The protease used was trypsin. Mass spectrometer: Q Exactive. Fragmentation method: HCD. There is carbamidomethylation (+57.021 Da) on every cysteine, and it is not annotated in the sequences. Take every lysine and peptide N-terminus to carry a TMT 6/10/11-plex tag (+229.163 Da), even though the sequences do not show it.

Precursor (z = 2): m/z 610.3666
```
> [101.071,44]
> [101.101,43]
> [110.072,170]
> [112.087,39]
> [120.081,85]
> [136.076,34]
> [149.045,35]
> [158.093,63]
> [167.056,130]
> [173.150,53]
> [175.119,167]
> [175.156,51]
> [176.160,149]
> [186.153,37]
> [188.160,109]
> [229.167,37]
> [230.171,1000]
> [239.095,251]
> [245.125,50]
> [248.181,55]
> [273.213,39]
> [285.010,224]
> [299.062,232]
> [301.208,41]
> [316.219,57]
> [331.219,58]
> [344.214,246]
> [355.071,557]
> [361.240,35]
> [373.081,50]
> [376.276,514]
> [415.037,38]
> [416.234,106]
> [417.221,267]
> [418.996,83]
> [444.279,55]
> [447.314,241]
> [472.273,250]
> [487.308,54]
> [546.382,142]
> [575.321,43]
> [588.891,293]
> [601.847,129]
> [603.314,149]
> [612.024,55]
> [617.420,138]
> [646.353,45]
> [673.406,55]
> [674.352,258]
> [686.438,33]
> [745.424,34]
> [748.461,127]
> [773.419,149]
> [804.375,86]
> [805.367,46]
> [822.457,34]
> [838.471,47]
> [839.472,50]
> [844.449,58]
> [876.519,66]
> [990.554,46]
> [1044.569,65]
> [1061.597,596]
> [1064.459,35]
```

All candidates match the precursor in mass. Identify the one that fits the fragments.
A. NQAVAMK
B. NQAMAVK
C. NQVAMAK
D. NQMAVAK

D; NQMAVAK. Match counts for b and y ions: 6 for A, 8 for B, 8 for C and 12 for D.

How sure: 99%
Peak labels: cleaved tag 230.171, y1 376.276, b4 674.352, b2 472.273, b1 344.214, y2 447.314, b3 603.314, b5 773.419, y3 546.382, y4 617.420, precursor-NH3^2+ 601.847, y5 748.461, y6 876.519, b6 844.449, a1 316.219, a2 444.279, a4 646.353, Q immonium 101.071, a3 575.321, a5 745.424